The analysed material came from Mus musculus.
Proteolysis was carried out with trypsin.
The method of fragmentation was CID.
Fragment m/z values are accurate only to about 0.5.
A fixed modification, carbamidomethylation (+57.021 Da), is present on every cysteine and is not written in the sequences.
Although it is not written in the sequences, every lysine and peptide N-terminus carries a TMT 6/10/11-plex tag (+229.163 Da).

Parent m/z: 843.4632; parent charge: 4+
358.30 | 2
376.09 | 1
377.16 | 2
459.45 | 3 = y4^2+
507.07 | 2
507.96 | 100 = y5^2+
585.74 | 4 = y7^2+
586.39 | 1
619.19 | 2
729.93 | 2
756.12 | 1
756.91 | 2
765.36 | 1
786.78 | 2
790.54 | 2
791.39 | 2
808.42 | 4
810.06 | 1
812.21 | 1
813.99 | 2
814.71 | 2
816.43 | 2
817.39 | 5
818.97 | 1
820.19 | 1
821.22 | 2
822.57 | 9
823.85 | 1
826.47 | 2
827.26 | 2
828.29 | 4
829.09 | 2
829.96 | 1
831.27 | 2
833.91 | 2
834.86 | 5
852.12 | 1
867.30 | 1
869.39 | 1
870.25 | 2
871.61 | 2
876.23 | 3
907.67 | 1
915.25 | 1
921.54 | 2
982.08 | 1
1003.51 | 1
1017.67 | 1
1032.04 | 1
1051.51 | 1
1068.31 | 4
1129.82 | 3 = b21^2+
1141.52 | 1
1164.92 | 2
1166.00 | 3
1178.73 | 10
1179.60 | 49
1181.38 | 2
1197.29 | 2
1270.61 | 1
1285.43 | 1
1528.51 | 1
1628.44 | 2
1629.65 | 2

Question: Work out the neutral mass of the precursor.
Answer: 3369.824 Da, calculated as (m/z − 1.00728) × 4.

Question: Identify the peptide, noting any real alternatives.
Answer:
#1 QPSAESGLAAETSAVSQDLEGVPPSKK | 99%

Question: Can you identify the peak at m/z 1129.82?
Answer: The peak at m/z 1129.82 is b21^2+: the first 21 residues (QPSAESGLAAETSAVSQDLEG), charge 2+.

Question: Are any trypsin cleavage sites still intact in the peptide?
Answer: 1 missed: after K26.